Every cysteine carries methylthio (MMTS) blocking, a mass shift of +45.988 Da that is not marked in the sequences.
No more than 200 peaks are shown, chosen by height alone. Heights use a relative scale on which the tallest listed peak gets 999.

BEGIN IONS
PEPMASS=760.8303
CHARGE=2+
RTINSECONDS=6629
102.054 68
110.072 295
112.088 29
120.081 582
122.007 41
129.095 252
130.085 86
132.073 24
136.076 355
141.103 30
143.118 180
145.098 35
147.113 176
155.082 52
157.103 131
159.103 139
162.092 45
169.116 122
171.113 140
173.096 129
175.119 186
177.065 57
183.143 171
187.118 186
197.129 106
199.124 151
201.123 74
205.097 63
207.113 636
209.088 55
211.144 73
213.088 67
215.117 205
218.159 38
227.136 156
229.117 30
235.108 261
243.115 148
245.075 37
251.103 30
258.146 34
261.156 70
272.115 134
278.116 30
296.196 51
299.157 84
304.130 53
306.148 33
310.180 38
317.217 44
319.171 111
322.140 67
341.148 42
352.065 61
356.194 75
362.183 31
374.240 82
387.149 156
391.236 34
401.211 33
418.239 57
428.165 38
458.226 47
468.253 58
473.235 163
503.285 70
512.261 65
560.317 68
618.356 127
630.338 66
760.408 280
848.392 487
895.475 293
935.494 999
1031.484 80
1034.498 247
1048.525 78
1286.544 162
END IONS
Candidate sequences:
1) SFSCDPGYSLVGSR: high, 99%
PTMs: only the fixed ones; Calculated mass: 1519.6435 Da; Precursor mass error: +1.6 ppm; Intensity explained: 37%; Bonds covered: 7 of 13; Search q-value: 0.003; Source protein: Beta-2-glycoprotein 1 (APOH, A0A8V1AKW2); Location: 131-144; Measured neutral mass: 1519.646 Da; Termini: one end was not made by the enzyme; Residues whose order the peaks leave open: S1-F2, C4-D5, P6-Y8, S9-L10, G12-S13
Fragment ions:
immonium R-NH3 112.088
immonium F 120.081
immonium Y 136.076
y1 175.119
a2 207.113
b2 235.108
b3-H2O 304.130
y3 319.171
b3 322.140
int SCD 352.065
y4-NH3 401.211
y4 418.239
y9++ 468.253
y6 618.356
y9 935.494
y12 1286.544

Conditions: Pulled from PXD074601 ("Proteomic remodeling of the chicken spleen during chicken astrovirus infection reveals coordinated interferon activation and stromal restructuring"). Sample species: Gallus gallus. The study asks how chicken astrovirus infection, linked to white chick syndrome, changes the spleen proteome. Twenty-one-day-old specific-pathogen-free White Leghorn chickens were orally infected with the virus or given PBS, and spleens taken 4 days later were compared by label-free quantitative proteomics and integrated with earlier RNA-seq data. Recorded for this sample: strain: specific-pathogen-free White Leghorn; material: spleen; time: 4 days post-infection. Protein cleavage by trypsin. Spectra from Q Exactive.